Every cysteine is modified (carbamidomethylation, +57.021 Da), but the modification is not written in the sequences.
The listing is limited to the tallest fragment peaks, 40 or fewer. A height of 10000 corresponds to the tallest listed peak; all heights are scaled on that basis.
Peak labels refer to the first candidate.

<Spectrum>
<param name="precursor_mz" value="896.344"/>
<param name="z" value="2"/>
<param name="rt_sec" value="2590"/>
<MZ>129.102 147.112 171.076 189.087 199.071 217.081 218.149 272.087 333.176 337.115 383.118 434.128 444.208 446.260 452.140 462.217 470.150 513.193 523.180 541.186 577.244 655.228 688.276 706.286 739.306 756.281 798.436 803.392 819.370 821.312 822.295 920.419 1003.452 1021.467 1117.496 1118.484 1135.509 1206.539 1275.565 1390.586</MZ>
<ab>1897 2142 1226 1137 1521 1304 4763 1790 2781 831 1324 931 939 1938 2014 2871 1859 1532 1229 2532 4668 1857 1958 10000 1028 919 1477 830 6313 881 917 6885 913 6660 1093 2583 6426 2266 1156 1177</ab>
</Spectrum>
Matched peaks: 706.29 [y6], 920.42 [y8], 1021.47 [y9], 1135.51 [y10], 819.37 [y7], 218.15 [y2], 577.24 [y5], 462.22 [y4], 333.18 [y3], 1118.48 [y10-NH3], 1206.54 [y11], 147.11 [y1], 688.28 [y6-H2O], 129.10 [y1-H2O], 199.07 [b2-H2O], 217.08 [b2], 1390.59 [y13-H3PO4], 1275.57 [y12-H3PO4], 189.09 [a2], 1117.50 [y10-H2O], 444.21 [y4-H2O], 1003.45 [y9-H2O]
Proposed peptides:
1. ESSDS(+79.97)ANTTIEDEDAK (tentative, 60%)
2. ESS(+79.97)DSANTTIEDEDAK (speculative, 35%)
These differ only in where the modification sits.
Neutral mass: 1790.673 Da

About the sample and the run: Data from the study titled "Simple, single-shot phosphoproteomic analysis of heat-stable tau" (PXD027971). Species listed for the study: Macaca mulatta and Rattus norvegicus. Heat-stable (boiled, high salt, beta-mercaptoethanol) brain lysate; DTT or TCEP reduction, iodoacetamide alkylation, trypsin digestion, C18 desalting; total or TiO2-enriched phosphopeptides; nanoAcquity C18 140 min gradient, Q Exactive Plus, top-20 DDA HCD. The sample: material: dorsolateral prefrontal cortex; time: 19.5 years of age; age group: aged, low tau phosphorylation; extract: heat-stable fraction, TiO2 phosphopeptide enrichment. Proteins were proteolysed with trypsin.